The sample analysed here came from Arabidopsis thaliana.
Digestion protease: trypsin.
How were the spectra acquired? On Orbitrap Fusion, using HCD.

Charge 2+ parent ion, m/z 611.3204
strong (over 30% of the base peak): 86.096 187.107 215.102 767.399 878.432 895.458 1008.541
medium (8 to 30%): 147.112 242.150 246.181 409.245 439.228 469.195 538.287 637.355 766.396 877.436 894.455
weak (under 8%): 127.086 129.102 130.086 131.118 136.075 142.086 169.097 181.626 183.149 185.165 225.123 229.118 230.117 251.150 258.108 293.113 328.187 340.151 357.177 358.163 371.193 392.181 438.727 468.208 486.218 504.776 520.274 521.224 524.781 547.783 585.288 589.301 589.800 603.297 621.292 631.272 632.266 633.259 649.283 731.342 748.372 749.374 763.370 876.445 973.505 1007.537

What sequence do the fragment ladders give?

Converting the precursor at m/z 611.3204 (2+) to neutral mass gives 1220.626 Da.

y ladder as read from the C-terminus, with water plus a proton (19.018) as the base:
y1 147.112: +128.094 = K
y2 246.181: +99.069 = V
y3 409.245: +163.064 = Y
y4 538.287: +129.042 = E
y5 637.355: +99.068 = V
y6 766.396: +129.041 = E
y7 894.455: +128.059 = Q
y8 1007.537: +113.082 = L/I
Step from the last y ion to MH+: 214.10 = possibly D + V

b series | from N-terminus | start H+ (1.007):
b2 215.102: +214.095 = possibly D + V
b3 328.187: +113.085 = L/I
b5 585.288: +257.101 = possibly A + W, or E + Q

These steps get as far as [214.095 Da]LQEVEYVK, leaving the gaps open. Leu and Ile weigh the same, so both are written L.

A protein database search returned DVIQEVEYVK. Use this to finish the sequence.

The gap of 214.095 is DV, calculated 214.095.
Peptide mass: 1220.629 Da (calculated).

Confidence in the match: very high
Identified fragments:
L/I immonium: 86.096
y1-H2O+: 129.102
y1-NH3+: 130.086
Y immonium: 136.075
y1+: 147.112
a2+: 187.107
b2+: 215.102
int EV: 229.118
int IQ: 242.150
y2+: 246.181
int QE: 258.108
int EY: 293.113
b3+: 328.187
int EVE-H2O: 340.151
int QEV: 357.177
int EVE: 358.163
int IQE: 371.193
int VEY: 392.181
y3+: 409.245
y7-H2O++: 438.727
int QEVE: 486.218
y4-H2O+: 520.274
int EVEY: 521.224
y4+: 538.287
b5+: 585.288
y5+: 637.355
y6-NH3+: 749.374
y6+: 766.396
y7-H2O+: 876.445
y7-NH3+: 877.436
y7+: 894.455
y8+: 1007.537